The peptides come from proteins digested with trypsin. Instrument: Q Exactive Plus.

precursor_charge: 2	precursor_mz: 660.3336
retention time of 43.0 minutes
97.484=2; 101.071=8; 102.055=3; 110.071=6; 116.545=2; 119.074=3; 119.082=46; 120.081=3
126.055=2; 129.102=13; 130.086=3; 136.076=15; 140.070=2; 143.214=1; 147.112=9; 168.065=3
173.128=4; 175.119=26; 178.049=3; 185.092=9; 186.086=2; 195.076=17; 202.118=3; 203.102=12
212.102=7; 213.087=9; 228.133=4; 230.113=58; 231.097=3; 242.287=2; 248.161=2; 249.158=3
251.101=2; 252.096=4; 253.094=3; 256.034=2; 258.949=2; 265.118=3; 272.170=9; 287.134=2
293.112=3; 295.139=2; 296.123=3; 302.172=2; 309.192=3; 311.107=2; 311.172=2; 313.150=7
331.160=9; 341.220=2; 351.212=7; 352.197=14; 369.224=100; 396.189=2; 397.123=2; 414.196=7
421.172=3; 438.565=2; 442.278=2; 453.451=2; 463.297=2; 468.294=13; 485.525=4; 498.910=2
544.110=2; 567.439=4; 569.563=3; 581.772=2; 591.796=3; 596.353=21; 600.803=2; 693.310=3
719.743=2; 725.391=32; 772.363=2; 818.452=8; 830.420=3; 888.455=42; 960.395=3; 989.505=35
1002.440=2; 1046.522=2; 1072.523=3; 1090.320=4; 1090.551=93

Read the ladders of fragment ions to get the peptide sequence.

With a charge of 2+, the precursor at m/z 660.3336 amounts to 1318.653 Da as a neutral molecule.

For the y series, read from the C-terminus and start from water plus a proton (19.018):
y1 175.119: +156.101 = R
y2 272.170: +97.051 = P
y3 369.224: +97.054 = P
y4 468.294: +99.070 = V
y5 596.353: +128.059 = Q
y6 725.391: +129.038 = E
y7 888.455: +163.064 = Y
y8 989.505: +101.050 = T
y9 1090.551: +101.046 = T
MH+ minus the last y ion: 229.11 = a gap that fits Q + T (order open)

b ions read from the N-terminal end; the starting point is a proton (1.007):
b2 230.113: +229.106 = a gap that fits Q + T (order open)
b3 331.160: +101.047 = T

From these steps alone: <229.106>TTYEQVPPR.

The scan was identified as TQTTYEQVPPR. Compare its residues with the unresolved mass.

- TQ: calculated 229.106, observed 229.106
Total: 1318.652 Da calculated, 1318.653 Da from the precursor.

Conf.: secure, 99%
Ion assignments: y1 at 175.119, y2 at 272.170, y3 at 369.224, y4 at 468.294, y5 at 596.353, y6 at 725.391, y7 at 888.455, y8 at 989.505, y9 at 1090.551, b2 at 230.113, b3 at 331.160, y3-H2O at 351.212, y3-NH3 at 352.197, y10-H2O^2 at 600.803, b2-H2O at 212.102, b2-NH3 at 213.087, b3-H2O at 313.150, b4-H2O at 414.196, a2 at 202.118, internal TT-H2O at 185.092, internal TT at 203.102, internal QV at 228.133, internal TY at 265.118, internal YE at 293.112, internal YEQ at 421.172, Imm-Q at 101.071, Imm-E at 102.055, Imm-Y at 136.076